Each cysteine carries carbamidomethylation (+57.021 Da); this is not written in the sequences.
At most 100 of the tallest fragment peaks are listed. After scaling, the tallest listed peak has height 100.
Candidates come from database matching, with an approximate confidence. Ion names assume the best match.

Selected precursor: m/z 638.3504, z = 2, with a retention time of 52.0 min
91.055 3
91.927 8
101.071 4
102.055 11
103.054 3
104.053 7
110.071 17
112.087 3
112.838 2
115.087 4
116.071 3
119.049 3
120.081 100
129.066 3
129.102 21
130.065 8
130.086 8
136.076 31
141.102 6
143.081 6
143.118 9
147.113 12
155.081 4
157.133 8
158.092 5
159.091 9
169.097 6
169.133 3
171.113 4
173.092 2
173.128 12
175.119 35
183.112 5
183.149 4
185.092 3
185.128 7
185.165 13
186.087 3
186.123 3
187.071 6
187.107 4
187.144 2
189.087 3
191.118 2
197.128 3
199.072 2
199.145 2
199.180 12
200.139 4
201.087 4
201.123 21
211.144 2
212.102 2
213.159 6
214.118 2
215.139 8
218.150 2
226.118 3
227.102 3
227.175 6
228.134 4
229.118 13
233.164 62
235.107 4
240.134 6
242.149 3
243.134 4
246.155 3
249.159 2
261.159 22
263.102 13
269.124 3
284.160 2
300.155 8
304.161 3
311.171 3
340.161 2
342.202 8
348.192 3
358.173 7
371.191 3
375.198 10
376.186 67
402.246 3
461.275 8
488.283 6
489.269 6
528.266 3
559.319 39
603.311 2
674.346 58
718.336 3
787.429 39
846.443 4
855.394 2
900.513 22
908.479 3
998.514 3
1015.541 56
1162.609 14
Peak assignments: 175.119 y1 +R, 304.161 y2 +E, 375.198 y3 +A, 488.283 y4 +I, 559.319 y5 +A, 674.346 y6 +D, 787.429 y7 +I, 900.513 y8 +L, 1015.541 y9 +D, 1162.609 y10 +F, 261.159 b2 +IF, 376.186 b3 +D, 489.269 b4 +L, 158.092 y1-NH3, 998.514 y9-NH3, 358.173 b3-H2O, 233.164 a2, 348.192 a3, 461.275 a4, 157.133 int AI-CO, 173.092 int AE-CO, 185.128 int AI, 187.071 int DA, 199.180 int LI-CO, 201.087 int AE, 201.123 int DL-CO, 227.175 int LI, 229.118 int DL, 235.107 int FD-CO, 263.102 int FD, 300.155 int IDA, 342.202 int DLI, 371.191 int DAIA, 102.055 E immonium, 112.087 R-NH3 immonium, 120.081 F immonium
Candidate sequences:
#1 IFDLIDAIAER, probability 99%
Modifications: none
Elemental formula: C58H94N14O18
Theoretical neutral mass: 1274.6871 Da
Error: -0.6 ppm
Matched intensity: 68%
Cleavages seen: 10 of 10
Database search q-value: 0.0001
Species: Acetivibrio thermocellus
Measured neutral mass: 1274.686 Da
Order not shown by the fragments: none

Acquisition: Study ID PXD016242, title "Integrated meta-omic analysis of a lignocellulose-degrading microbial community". Sample conditions: organism: SEM1b microbial consortium (Ruminiclostridium thermocellum, Coprothermobacter proteolyticus, Methanothermobacter thermautotrophicus and others); material: cells from culture; medium: spruce cellulose medium; time: 13 h. Digestion protease: trypsin. Fragmentation was carried out by HCD, with Q Exactive as the instrument.